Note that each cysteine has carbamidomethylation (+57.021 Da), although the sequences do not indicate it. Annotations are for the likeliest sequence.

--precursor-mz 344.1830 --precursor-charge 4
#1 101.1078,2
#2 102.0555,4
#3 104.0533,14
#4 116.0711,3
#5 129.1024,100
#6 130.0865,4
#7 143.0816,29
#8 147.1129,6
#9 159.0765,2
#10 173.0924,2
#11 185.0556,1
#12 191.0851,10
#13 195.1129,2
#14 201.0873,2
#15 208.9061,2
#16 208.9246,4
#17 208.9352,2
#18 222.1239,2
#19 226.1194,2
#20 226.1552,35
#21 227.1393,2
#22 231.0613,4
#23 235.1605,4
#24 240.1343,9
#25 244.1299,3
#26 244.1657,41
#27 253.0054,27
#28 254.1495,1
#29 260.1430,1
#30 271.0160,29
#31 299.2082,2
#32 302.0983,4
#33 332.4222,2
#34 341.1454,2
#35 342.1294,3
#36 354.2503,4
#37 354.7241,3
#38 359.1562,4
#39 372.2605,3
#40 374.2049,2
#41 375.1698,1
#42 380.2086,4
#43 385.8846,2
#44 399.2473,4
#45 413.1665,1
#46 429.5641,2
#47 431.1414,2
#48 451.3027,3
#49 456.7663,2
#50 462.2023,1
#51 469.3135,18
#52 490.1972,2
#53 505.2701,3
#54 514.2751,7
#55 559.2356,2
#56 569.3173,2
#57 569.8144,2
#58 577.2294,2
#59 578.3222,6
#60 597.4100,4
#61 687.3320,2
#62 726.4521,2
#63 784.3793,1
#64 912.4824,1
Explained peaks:
| m/z | ion |
|---|---|
| 147.1129 | y1+ +K |
| 244.1657 | y2+ +P |
| 372.2605 | y3+ +K |
| 469.3135 | y4+ +P |
| 235.1605 | y4++ |
| 597.4100 | y5+ +K |
| 299.2082 | y5++ |
| 726.4521 | y6+ +E |
| 399.2473 | y7++ +A |
| 456.7663 | y8++ +D |
| 514.2751 | y9++ +D |
| 578.3222 | y10++ +K |
| 385.8846 | y10+++ |
| 429.5641 | y11+++ +M |
| 462.2023 | b4+ |
| 577.2294 | b5+ +D |
| 129.1024 | y1-H2O+ |
| 130.0865 | y1-NH3+ |
| 226.1552 | y2-H2O+ |
| 227.1393 | y2-NH3+ |
| 354.2503 | y3-H2O+ |
| 451.3027 | y4-H2O+ |
| 354.7241 | y6-H2O++ |
| 505.2701 | y9-H2O++ |
| 569.3173 | y10-H2O++ |
| 569.8144 | y10-NH3++ |
| 191.0851 | a2+ |
| 302.0983 | DDA internal |
| 359.1562 | KDD internal |
| 375.1698 | MKD internal |
| 431.1414 | DDAE internal |
| 490.1972 | MKDD internal |
| 101.1078 | Imm-K |
| 102.0555 | Imm-E |
| 104.0533 | Imm-M |
Putative IDs: {"SMKDDAEKPKPK": 0.99}
Formula: C58H100N16O20S | Calculated mass: 1372.7021 Da | Matched intensity: 67% | Cleavages seen: 11 of 11 | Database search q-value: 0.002

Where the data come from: The sample derives from Macrostomum lignano. The proteins underwent trypsin digestion. Instrument used: Q Exactive. Fragmentation used: HCD.